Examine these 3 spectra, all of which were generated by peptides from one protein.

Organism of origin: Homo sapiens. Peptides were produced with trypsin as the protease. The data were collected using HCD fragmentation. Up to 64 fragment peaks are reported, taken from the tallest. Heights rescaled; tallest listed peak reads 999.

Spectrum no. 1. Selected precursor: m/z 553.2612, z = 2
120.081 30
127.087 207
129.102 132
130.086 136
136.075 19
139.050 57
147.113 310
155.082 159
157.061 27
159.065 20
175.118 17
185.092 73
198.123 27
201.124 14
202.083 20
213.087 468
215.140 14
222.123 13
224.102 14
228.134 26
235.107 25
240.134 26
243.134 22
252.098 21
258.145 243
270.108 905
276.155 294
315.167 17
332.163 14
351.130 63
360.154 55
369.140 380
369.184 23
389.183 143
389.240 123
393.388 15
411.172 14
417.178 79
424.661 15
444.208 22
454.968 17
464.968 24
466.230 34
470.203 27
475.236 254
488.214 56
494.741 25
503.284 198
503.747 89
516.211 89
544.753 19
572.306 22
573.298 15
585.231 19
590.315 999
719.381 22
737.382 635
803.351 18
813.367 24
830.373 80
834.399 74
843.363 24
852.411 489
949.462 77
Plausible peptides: {"[Acetyl]-GGPDFSNLEK": "confident, 99%"}
Assigned peaks: {"immonium F": 120.081, "int GP-CO": 127.087, "y1-H2O": 129.102, "y1-NH3": 130.086, "b2-H2O": 139.050, "y1": 147.113, "int GP": 155.082, "b2": 157.061, "int PD-CO": 185.092, "int SN": 202.083, "int PD": 213.087, "int LE-CO": 215.140, "int NL": 228.134, "int FS": 235.107, "int LE": 243.134, "y2-H2O": 258.145, "int GPD": 270.108, "y2": 276.155, "int SNL": 315.167, "b4-H2O": 351.130, "int PDF": 360.154, "b4": 369.140, "y3": 389.240, "int GPDF": 417.178, "int SNLE": 444.208, "y8-H2O++": 466.230, "y8++": 475.236, "a5": 488.214, "y9-H2O++": 494.741, "y4": 503.284, "y9++": 503.747, "b5": 516.211, "precursor-NH3++": 544.753, "y5-H2O": 572.306, "b6-H2O": 585.231, "y5": 590.315, "y6": 737.382, "b8": 830.373, "y7-H2O": 834.399, "y7": 852.411, "y8": 949.462}

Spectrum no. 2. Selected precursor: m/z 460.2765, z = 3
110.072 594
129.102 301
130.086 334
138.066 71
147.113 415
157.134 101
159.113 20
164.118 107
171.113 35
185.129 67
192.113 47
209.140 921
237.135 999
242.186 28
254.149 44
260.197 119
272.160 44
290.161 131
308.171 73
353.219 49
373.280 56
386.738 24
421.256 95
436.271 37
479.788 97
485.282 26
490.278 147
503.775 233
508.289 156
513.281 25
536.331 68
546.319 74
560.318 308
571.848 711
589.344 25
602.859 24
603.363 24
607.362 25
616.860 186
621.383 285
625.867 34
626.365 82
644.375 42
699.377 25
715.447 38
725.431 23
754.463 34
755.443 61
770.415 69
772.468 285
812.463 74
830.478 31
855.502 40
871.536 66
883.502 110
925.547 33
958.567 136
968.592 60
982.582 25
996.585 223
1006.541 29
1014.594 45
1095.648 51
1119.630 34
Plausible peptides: {"HVALSVGGREILK": "confident, 99%"}
Assigned peaks: {"immonium H": 110.072, "y1-H2O": 129.102, "y1-NH3": 130.086, "y1": 147.113, "int AL-CO": 157.134, "int VA": 171.113, "int AL": 185.129, "a2": 209.140, "b2": 237.135, "y2-H2O": 242.186, "int ALS-H2O": 254.149, "y2": 260.197, "int ALS": 272.160, "b3-H2O": 290.161, "b3": 308.171, "y3": 373.280, "y7++": 386.738, "b4": 421.256, "y8++": 436.271, "y9++": 479.788, "b5-H2O": 490.278, "b10++": 503.775, "b5": 508.289, "y10++": 536.331, "b11++": 560.318, "y11++": 571.848, "b6-H2O": 589.344, "b6": 607.362, "b12++": 616.860, "y12++": 621.383, "y6": 715.447, "y7-H2O": 754.463, "y7-NH3": 755.443, "y7": 772.468, "y8": 871.536, "y9": 958.567, "b10": 1006.541, "b11": 1119.630}

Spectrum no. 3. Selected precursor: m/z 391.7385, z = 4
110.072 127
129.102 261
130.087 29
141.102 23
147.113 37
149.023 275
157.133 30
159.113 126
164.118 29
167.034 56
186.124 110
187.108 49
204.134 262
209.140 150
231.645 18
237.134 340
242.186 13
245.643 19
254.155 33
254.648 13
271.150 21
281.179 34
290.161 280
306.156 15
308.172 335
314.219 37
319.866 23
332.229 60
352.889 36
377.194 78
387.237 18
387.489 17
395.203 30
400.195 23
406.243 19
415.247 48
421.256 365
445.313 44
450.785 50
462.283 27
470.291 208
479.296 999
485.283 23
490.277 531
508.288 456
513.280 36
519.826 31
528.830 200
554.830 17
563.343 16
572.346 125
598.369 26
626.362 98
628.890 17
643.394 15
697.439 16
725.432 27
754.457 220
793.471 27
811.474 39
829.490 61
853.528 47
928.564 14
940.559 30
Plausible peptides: {"HVALSVGGREILKGK": "confident, 99%"}
Assigned peaks: {"immonium H": 110.072, "y1-H2O": 129.102, "y1-NH3": 130.087, "y1": 147.113, "y2-H2O": 186.124, "y2-NH3": 187.108, "y2": 204.134, "a2": 209.140, "b2": 237.134, "int LK": 242.186, "b5-H2O++": 245.643, "b5++": 254.648, "int GGR": 271.150, "b3-H2O": 290.161, "b3": 308.172, "y3-H2O": 314.219, "y9+++": 319.866, "y3": 332.229, "y10+++": 352.889, "precursor-H2O++++": 387.237, "precursor-H2O++++ M+1": 387.489, "int GGRE": 400.195, "b4": 421.256, "y4": 445.313, "y8++": 450.785, "y9-H2O++": 470.291, "y9++": 479.296, "b5-H2O": 490.277, "b5": 508.288, "y10-H2O++": 519.826, "y10++": 528.830, "y11-H2O++": 563.343, "y11++": 572.346, "y12++": 628.890, "y9-NH3": 940.559}

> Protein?
NudC domain-containing protein 2 (NUDCD2, Q8WVJ2).

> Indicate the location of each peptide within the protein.
HVALSVGGREILK (51-63), HVALSVGGREILKGK (51-65), GGPDFSNLEK (148-157).

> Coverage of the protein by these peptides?
25/157 residues (16%).